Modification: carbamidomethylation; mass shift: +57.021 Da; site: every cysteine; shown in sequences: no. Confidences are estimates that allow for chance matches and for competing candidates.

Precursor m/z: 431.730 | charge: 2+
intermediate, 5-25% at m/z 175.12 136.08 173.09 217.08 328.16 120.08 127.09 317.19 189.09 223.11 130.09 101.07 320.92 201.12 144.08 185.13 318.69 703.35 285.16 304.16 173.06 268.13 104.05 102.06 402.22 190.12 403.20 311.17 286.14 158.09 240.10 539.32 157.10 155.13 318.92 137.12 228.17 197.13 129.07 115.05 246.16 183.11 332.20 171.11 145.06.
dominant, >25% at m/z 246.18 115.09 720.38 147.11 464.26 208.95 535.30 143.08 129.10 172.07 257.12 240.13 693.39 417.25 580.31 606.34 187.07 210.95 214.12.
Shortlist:
#1 [Carbamyl]-VNAAFAAR | 99%
PTMs: carbamylation on the N-terminus
Molecular formula: C37H59N13O11
Cleavages seen: 7 of 7
Protein match: Protein KRI1 homolog (KRI1, Q8N9T8)
Taxon: Homo sapiens
Observed mass: 861.445 Da
Residues whose order the peaks leave open: none
Explained peaks: 115.09 = a1 | 720.38 = y7 | 464.26 = y4 | 535.30 = y5 | 143.08 = b1 | 257.12 = b2 | 606.34 = y6 | 175.12 = y1 | 328.16 = b3 | 120.08 = immonium F | 317.19 = y3 | 703.35 = y7-NH3 | 158.09 = y1-NH3 | 240.10 = b2-NH3 | 246.16 = y2

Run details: Source species: Homo sapiens. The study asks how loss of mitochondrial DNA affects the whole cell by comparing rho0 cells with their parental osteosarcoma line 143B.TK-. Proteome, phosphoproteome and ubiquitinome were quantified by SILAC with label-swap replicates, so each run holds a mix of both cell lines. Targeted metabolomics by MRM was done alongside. Sample conditions: material: cells; strain: 143B.TK- and its rho0 derivative (mixed); method: SILAC labelling, Q Exactive; silac mix: rho0 cells versus parental 143B.TK- cells. Protein digestion was performed with trypsin. Tandem mass spectra were obtained by HCD.